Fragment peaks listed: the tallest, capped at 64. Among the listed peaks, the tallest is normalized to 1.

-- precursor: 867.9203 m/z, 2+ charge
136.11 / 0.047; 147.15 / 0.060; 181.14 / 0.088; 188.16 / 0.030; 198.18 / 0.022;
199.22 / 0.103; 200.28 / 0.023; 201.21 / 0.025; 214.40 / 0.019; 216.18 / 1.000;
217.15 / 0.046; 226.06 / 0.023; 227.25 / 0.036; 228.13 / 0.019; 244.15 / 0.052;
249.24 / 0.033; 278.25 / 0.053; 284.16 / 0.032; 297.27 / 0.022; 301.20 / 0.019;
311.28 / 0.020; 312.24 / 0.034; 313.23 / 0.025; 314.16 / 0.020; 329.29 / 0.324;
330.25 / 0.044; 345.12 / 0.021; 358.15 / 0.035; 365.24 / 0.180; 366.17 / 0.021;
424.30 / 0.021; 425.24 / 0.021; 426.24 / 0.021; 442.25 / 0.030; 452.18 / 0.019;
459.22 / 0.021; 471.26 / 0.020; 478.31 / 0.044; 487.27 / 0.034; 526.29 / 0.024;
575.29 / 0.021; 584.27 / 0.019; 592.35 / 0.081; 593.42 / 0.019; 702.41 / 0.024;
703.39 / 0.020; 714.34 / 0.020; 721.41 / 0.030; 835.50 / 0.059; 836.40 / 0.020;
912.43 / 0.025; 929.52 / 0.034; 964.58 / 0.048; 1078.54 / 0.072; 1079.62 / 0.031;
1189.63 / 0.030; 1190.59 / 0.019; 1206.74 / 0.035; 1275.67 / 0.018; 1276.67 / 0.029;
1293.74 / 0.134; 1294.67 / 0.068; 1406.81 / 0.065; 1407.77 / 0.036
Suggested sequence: SQILSQNENENISMK (confidence 99%)
Molecular formula: C70H119N21O28S
Monoisotopic mass: 1733.8254 Da
Backbone bonds with an ion: 13 of 14
Protein: Leucine-rich repeat-containing protein DDB_G0290503 (LOC113219404, A0A7M7SSA8)
Protein positions: 361-375
Taxon: Apis mellifera
Annotation: 147.15 (y(1)); 278.25 (y(2)); 365.24 (y(3)); 478.31 (y(4)); 592.35 (y(5)); 721.41 (y(6)); 835.50 (y(7)); 964.58 (y(8)); 1078.54 (y(9)); 1206.74 (y(10)); 1293.74 (y(11)); 1406.81 (y(12)); 216.18 (b(2)); 329.29 (b(3)); 442.25 (b(4)); 575.29 (y(5)-NH3); 1189.63 (y(10)-NH3); 1275.67 (y(11)-H2O); 1276.67 (y(11)-NH3); 198.18 (b(2)-H2O); 199.22 (b(2)-NH3); 311.28 (b(3)-H2O); 312.24 (b(3)-NH3); 424.30 (b(4)-H2O); 425.24 (b(4)-NH3); 188.16 (a(2)); 301.20 (a(3)); 366.17 (y(3) iso1); 593.42 (y(5) iso1); 836.40 (y(7) iso1); 1079.62 (y(9) iso1); 1190.59 (y(10)-NH3 iso1); 1294.67 (y(11) iso1); 1407.77 (y(12) iso1)

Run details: The sample was sourced from Apis mellifera. The sample: material: hemocytes; extract: cell-surface tryptic shaving peptides. The sample was digested using trypsin. The instrument was Orbitrap Exploris 240, and the fragmentation method was HCD. Fragment masses are of low resolution, good to about 0.5 m/z.